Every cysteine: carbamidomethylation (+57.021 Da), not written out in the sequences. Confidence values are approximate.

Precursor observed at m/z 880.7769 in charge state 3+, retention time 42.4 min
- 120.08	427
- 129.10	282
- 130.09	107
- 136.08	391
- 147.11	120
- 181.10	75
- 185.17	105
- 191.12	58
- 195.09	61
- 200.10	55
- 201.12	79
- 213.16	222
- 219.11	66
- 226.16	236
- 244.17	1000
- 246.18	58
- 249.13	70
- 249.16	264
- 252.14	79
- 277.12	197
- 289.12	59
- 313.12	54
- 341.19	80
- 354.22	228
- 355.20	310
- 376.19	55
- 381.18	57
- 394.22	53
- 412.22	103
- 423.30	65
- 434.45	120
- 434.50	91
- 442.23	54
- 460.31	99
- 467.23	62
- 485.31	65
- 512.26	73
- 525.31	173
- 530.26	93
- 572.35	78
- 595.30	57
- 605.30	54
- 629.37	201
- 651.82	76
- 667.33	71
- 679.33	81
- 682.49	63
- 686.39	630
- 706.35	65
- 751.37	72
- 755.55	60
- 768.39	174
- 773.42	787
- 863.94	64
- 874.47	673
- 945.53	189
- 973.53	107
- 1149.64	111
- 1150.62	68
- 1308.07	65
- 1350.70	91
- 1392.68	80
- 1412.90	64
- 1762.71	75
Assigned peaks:
- y(1), 147.11
- y(2), 244.17
- y(4), 485.31
- y(5), 572.35
- y(6), 629.37
- y(7), 686.39
- y(8), 773.42
- y(9), 874.47
- y(10), 973.53
- b(5), 605.30
- y(1)-H2O, 129.10
- y(1)-NH3, 130.09
- y(2)-H2O, 226.16
- y(3)-H2O, 354.22
- y(3)-NH3, 355.20
- b(12)-H2O^2, 651.82
- a(2), 249.16
- internal VI-CO, 185.17
- internal AF-CO, 191.12
- internal GH, 195.09
- internal VT, 201.12
- internal VI, 213.16
- internal AF, 219.11
- internal FE-CO, 249.13
- internal FE, 277.12
- internal SGGS, 289.12
- internal FEV, 376.19
- internal LDNV, 442.23
- imm F, 120.08
- imm Y, 136.08
Sequences that fit:
1. YLDNVIGHSYGTAFEVTSGGSLQPK (prob. 90%)
Calculated mass: 2639.2867 Da
Precursor mass error: +8.4 ppm
Bonds covered: 10 of 24
From protein: tRNA (adenine(58)-N(1))-methyltransferase non-catalytic subunit TRM6 (TRMT6, Q9UJA5)
Neutral mass: 2639.309 Da
Stretches of unproven order: Y1-V5, I6-E15, L22-Q23

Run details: Origin (species): Homo sapiens. Note that fragmentation was by HCD.